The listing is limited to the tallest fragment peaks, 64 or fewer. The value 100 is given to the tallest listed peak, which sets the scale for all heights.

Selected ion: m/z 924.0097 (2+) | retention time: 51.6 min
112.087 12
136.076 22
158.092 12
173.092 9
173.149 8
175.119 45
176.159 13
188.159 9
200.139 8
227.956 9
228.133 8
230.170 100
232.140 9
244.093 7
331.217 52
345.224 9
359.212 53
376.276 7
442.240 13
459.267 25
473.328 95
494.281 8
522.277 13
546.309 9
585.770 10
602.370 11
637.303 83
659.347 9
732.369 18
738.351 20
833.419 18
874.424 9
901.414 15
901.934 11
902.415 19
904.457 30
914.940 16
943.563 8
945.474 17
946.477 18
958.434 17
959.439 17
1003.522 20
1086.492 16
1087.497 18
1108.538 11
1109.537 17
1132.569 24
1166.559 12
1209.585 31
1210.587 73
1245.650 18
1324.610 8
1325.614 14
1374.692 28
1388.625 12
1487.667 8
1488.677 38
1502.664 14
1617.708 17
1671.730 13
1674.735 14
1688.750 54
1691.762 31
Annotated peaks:
y(1)+ 376.276
y(2)+ 473.328
y(3)+ 602.370
y(6)+ 943.563
b(1)+ 331.217
b(3)+ 546.309
b(5)+ 732.369
b(6)+ 833.419
b(7)+ 904.457
b(8)+ 1003.522
b(9)+ 1132.569
b(10)+ 1245.650
b(11)+ 1374.692
intact tag 230.170
Possible identities: {"(tmt)-TTNGETAVELEPK(tmt)": "99%"}
Modified residues: a TMT 6/10/11-plex tag on the N-terminus and a TMT 6/10/11-plex tag on K13; Calculated monoisotopic mass: 1846.0090 Da; Precursor mass error: -2.2 ppm; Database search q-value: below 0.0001; Observed mass: 1846.005 Da

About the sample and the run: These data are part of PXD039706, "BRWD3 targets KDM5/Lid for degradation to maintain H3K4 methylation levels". Source organism: Drosophila melanogaster. Conditions of this sample: material: embryos; time: 18-24 h after egg laying; extract: anti-HA immunoprecipitation; mixed conditions: BRWD3-HA IP and Oregon-R control IP, 3 replicates each. Cleavage enzyme: trypsin. Fragmentation: HCD; instrument: Orbitrap Fusion.